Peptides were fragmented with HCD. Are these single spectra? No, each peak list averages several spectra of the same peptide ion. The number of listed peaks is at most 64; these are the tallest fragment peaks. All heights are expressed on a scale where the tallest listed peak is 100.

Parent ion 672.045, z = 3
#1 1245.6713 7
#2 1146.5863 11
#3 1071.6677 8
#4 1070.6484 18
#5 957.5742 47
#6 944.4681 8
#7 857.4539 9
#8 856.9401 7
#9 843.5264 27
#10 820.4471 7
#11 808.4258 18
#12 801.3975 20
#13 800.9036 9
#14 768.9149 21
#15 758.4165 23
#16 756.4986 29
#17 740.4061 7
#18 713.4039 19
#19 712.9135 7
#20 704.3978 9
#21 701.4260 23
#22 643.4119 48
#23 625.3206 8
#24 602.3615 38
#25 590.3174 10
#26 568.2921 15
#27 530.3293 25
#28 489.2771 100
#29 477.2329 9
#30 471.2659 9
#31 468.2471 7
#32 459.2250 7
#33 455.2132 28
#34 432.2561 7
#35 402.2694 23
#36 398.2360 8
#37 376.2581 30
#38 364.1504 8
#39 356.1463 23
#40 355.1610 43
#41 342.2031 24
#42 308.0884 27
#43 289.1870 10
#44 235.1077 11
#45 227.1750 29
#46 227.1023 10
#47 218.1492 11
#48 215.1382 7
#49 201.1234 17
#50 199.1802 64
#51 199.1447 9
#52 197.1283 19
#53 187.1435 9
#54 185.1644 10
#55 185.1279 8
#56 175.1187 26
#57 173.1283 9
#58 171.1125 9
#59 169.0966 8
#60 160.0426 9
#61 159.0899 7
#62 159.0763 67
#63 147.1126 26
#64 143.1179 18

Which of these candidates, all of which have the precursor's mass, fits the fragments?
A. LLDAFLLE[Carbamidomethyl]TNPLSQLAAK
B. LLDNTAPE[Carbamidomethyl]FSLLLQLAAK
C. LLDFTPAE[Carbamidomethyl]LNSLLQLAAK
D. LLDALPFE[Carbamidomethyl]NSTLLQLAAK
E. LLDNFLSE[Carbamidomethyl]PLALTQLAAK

Candidate C. b and y ions with a match: 8 for A, 9 for B, 17 for C, 9 for D and 7 for E.

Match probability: 99%
Assigned peaks: 147.1126 y1, 169.0966 int. PA, 185.1279 int. LA, 199.1802 a2, 201.1234 y2-NH3, 218.1492 y2, 227.1750 b2, 289.1870 y3, 342.2031 b3, 355.1610 int. PAE[Carbamidomethyl], 364.1504 int. DFT, 402.2694 y4, 468.2471 int. PAE[Carbamidomethyl]L, 471.2659 b4-H2O, 477.2329 int. LDFT, 489.2771 b4, 530.3293 y5, 590.3174 b5, 643.4119 y6, 704.3978 y13-NH3++, 712.9135 y13++, 740.4061 b7-H2O, 756.4986 y7, 758.4165 b7, 843.5264 y8, 944.4681 b8, 957.5742 y9, 1070.6484 y10, 1071.6677 y10 M+1